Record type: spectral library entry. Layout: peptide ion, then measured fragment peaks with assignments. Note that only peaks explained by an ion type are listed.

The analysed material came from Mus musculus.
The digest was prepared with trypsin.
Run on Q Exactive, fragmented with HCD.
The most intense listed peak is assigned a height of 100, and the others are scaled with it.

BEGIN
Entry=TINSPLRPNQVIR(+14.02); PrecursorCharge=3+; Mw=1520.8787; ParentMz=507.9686
187.144(100%) a2
654.380(19%) y11^2
740.440(16%) y6
215.139(9%) b2
553.844(5%) y9^2
174.087(5%) internal NS-CO
172.108(4%) y1-NH3
183.149(4%) internal PL-CO
597.360(4%) y10^2
285.192(4%) y2-NH3
202.082(4%) internal NS
1089.650(3%) y9-NH3
645.868(3%) y11-NH3^2
879.511(3%) b8
992.599(2%) y8-NH3
211.144(2%) internal PL
545.329(2%) y9-NH3^2
645.374(1%) y11-H2O^2
299.135(1%) internal NSP
189.135(1%) y1
228.134(1%) internal IN
367.245(1%) internal PLR
302.218(1%) y2
723.421(1%) y6-NH3
END
Confidence: 90%

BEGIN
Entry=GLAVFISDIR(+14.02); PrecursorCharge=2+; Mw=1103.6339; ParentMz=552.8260
302.219(100%) y2
171.113(68%) b2
242.150(58%) b3
764.429(42%) y6
617.363(16%) y5
863.497(12%) y7
504.279(11%) y4
934.540(8%) y8
318.181(7%) internal AVF
233.165(6%) internal FI-CO
285.192(6%) y2-NH3
219.149(6%) internal VF-CO
172.108(5%) y1-NH3
313.224(5%) a4
247.144(2%) internal VF
189.135(2%) y1
316.151(2%) internal ISD
417.245(2%) y3
261.160(1%) internal FI
463.219(1%) internal FISD
341.217(1%) b4
185.128(1%) internal LA
201.123(1%) internal IS
173.129(1%) internal IS-CO
END
Confidence: 90%